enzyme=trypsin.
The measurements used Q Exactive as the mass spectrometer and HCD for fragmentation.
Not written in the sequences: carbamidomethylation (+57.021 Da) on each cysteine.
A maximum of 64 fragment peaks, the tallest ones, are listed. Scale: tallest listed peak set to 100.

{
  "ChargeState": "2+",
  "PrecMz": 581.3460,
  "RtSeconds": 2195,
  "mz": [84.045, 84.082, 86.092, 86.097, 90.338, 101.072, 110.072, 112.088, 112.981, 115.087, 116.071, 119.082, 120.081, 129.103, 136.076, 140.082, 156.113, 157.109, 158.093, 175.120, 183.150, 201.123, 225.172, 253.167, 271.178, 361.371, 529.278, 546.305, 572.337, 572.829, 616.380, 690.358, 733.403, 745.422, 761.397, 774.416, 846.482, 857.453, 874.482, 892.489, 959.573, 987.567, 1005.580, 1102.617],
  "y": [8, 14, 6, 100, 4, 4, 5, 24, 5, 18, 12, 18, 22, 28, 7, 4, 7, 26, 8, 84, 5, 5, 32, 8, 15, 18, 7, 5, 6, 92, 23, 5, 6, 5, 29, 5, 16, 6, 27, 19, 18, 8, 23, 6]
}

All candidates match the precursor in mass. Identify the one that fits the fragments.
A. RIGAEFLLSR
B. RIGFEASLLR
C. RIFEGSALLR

C, which is RIFEGSALLR.

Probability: 99%
Labelled peaks:
84.05 immonium E-H2O
86.10 immonium L/I
112.09 immonium R-NH3
120.08 immonium F
157.11 y(1)-H2O
158.09 y(1)-NH3
175.12 y(1)
253.17 b(2)-NH3
271.18 y(2)-NH3
529.28 b(4)-NH3
546.31 b(4)
572.34 prec-H2O(2+)
572.83 prec-NH3(2+)
616.38 y(6)
690.36 b(6)
733.40 a(7)
745.42 y(7)
761.40 b(7)
846.48 a(8)
857.45 b(8)-NH3
874.48 b(8)
892.49 y(8)
959.57 a(9)
987.57 b(9)
1005.58 y(9)